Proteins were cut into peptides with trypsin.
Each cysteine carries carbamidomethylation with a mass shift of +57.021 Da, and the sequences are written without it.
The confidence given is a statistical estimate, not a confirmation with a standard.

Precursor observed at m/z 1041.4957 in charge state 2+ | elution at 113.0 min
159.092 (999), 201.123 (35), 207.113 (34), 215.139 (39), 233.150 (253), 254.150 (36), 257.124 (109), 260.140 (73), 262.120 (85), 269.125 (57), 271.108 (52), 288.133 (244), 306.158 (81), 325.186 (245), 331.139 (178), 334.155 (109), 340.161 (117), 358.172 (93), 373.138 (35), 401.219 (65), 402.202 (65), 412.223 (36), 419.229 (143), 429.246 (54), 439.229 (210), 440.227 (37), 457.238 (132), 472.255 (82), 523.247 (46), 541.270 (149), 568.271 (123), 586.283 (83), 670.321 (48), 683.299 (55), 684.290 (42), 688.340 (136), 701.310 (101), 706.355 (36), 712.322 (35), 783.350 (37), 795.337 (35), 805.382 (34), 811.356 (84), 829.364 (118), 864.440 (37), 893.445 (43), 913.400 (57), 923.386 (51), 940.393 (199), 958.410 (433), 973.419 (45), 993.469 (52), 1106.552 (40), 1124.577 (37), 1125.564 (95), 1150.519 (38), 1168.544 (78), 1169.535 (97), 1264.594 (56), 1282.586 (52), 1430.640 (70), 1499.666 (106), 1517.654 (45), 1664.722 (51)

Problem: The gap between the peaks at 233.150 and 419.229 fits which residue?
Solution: The two peaks differ by 186.079; this matches tryptophan (W), residue mass 186.079.

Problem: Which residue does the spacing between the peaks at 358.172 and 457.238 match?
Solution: The separation is 99.066, consistent with valine (V) at residue mass 99.068.

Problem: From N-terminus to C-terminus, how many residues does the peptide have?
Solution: 18 residues long.

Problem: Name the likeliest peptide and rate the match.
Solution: {"AGQTVEDQEPINFSFWTL": "99%"}

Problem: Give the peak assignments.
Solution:
immonium W	159.09
int. TV	201.12
y2-H2O+	215.14
y2+	233.15
b3+	257.12
int. WT-CO	260.14
int. NF	262.12
int. WT	288.13
int. FW-CO	306.16
int. PIN	325.19
int. FW	334.16
b4-H2O+	340.16
b4+	358.17
int. EDQ	373.14
y3-H2O+	401.22
y3+	419.23
a5+	429.25
b5-H2O+	439.23
b5+	457.24
int. PINF	472.26
b6-H2O+	568.27
b6+	586.28
b7-H2O+	683.30
b7-NH3+	684.29
b7+	701.31
int. PINFSF	706.36
b8-H2O+	811.36
b8+	829.36
b9-H2O+	940.39
b9+	958.41
y9+	1124.58
b11+	1168.54
b12+	1282.59
b14-NH3+	1499.67

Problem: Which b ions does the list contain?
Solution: b3, b4, b5, b6, b7, b8, b9, b11 and b12.

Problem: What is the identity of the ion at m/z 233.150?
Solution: Peak m/z 233.150 -> y2+: the last 2 residues (TL), charge 1+.

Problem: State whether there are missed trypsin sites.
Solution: Missed sites: 0.